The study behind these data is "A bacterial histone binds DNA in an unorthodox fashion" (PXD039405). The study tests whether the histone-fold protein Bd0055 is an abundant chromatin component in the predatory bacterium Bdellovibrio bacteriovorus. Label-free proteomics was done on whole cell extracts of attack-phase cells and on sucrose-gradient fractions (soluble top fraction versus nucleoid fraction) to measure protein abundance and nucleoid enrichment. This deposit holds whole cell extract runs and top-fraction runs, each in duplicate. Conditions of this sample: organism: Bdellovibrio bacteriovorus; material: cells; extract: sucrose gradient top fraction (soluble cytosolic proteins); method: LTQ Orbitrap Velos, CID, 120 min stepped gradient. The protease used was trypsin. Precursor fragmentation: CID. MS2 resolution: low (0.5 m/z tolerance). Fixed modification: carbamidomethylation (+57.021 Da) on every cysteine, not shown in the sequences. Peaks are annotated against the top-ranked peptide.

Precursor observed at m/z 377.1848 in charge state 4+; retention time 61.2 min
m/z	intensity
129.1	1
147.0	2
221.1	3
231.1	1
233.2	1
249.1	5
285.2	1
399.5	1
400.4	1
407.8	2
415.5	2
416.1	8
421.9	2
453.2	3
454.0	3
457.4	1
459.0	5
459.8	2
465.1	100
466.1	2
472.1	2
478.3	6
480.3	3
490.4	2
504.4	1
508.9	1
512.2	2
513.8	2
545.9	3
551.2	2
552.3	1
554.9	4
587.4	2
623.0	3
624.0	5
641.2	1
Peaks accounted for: 480.3 y4, 490.4 y8++, 554.9 y9++, 465.1 y11+++, 478.3 b7++, 513.8 b8++
Rank 1: LFHEYQHAFADK
ID confidence: 99%
Modifications: none
Mass error: +0.1 ppm
Explained intensity: 62%
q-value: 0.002
Protein: Uncharacterized protein (Bd2795, Q6MJI2)
Position in protein: 261-272
Organism: Bdellovibrio bacteriovorus
Residues the ladder does not order: F2-H3, Y5-H7, F9-K12